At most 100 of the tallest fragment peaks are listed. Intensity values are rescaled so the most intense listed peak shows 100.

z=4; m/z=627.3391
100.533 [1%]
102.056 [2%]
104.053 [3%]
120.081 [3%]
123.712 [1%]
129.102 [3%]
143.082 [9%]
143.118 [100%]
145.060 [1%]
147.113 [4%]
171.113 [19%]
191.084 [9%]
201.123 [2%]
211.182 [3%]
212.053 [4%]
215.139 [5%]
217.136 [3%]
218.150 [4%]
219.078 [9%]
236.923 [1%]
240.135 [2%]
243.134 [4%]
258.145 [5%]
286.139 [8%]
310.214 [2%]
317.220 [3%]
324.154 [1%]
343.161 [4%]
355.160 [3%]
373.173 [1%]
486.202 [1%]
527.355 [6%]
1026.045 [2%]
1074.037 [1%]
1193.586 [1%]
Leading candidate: GIDGISMIELDQTDVVRHPLVAK
Conf.: very likely, 90%
PTMs: none | Formula: C109H184N30O35S | Monoisotopic mass: 2505.3261 Da | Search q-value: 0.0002 | Protein match: PhoH-like protein (phoH, P46343) | Location: 288-310 | Measured neutral mass: 2505.327 Da | Order taken from the database: G1-I2, S6-H18, P19-L20
Matched peaks: imm(E) = 102.056, imm(M) = 104.053, y1-H2O = 129.102, a2 = 143.118, y1 = 147.113, b2 = 171.113, internal SM-CO = 191.084, y2-NH3 = 201.123, internal IE-CO = 215.139, y2 = 218.150, internal SM = 219.078, internal IE = 243.134, a3 = 258.145, b3 = 286.139, internal PLV = 310.214, y3 = 317.220, b4 = 343.161, internal DGIS = 373.173, y5 = 527.355, y18 2+ = 1026.045

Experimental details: Sampled organism(s): Bacillus subtilis subsp. subtilis str. 168. Experimental condition: strain: 168. For digestion, trypsin was used. The experiment used Q Exactive as its mass spectrometer.